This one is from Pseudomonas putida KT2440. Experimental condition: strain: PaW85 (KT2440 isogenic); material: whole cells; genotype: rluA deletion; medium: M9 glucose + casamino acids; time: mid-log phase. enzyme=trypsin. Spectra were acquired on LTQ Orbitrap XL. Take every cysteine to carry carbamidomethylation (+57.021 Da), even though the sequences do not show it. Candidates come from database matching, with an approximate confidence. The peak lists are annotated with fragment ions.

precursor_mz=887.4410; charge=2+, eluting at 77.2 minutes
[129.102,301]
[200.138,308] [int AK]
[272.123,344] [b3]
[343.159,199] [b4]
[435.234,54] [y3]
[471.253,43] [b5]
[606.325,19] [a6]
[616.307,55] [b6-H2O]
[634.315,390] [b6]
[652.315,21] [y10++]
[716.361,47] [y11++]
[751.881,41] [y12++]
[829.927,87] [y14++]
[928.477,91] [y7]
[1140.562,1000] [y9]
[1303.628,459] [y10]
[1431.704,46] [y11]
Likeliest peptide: DGVAKYPDTYTKPYR 99%
Modifications: none; Calculated mass: 1772.8733 Da; Mass error: -3.3 ppm; Share of listed intensity explained: 91%; Bonds covered: 7 of 14; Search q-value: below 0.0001; Taxon: Pseudomonas putida; Precursor neutral mass: 1772.867 Da; Order not fixed by the main ion series: G2-V3, P7-D8, T9-K12, P13-R15